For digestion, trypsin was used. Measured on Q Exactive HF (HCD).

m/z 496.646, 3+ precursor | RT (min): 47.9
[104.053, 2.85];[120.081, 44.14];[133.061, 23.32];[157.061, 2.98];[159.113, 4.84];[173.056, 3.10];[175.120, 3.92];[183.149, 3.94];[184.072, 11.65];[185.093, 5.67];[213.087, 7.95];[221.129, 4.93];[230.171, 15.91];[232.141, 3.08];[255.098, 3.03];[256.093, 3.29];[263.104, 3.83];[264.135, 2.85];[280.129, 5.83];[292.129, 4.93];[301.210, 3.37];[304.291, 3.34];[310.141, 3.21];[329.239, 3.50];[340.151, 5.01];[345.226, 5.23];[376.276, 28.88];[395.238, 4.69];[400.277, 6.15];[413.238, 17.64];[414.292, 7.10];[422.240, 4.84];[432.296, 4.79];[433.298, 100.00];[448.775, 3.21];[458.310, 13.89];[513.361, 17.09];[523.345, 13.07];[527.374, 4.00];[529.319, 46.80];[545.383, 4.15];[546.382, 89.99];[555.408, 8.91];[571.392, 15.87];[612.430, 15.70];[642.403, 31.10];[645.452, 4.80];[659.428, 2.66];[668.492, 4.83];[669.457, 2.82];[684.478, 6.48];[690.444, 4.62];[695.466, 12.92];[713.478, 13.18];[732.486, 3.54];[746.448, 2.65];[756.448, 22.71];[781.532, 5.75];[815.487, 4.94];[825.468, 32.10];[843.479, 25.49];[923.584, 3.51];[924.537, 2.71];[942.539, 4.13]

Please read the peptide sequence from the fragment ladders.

The precursor is at m/z 496.646, its charge is 3+, and its neutral mass is 1486.916 Da.

y series read C-terminus first; origin at water plus a proton (19.018):
y1 376.276: +357.258 = K(+229.16)
y2 433.298: +57.022 = G
y3 546.382: +113.084 = L/I
y4 645.452: +99.070 = V
y5 732.486: +87.034 = S
The whole peptide (MH+) lies 755.44 above the last y ion, matching an unresolved gap

Beginning at a proton (1.007), read the b ions from the N-terminus:
b1 301.210: +300.203 = A with the terminal +229.16
b2 414.292: +113.082 = L/I
b3 529.319: +115.027 = D
b4 642.403: +113.084 = L/I
b5 756.448: +114.045 = N
b6 843.479: +87.031 = S
b7 942.539: +99.060 = V
Whole peptide (MH+, less water) minus the last b ion: 527.37 = an unresolved gap

The match is the peptide (tmt)-ALDLNSVLGK(tmt). Its calculated mass is 1486.912 Da. These steps cannot tell L from I.

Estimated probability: 0.99
Interpreted peaks: y1+ (376.276); y2+ (433.298); y3+ (546.382); y4+ (645.452); y5+ (732.486); b1+ (301.210); b2+ (414.292); b3+ (529.319); b4+ (642.403); b5+ (756.448); b6+ (843.479); b7+ (942.539); b6-H2O+ (825.468); b7-H2O+ (924.537); a6+ (815.487); intact tag (230.171)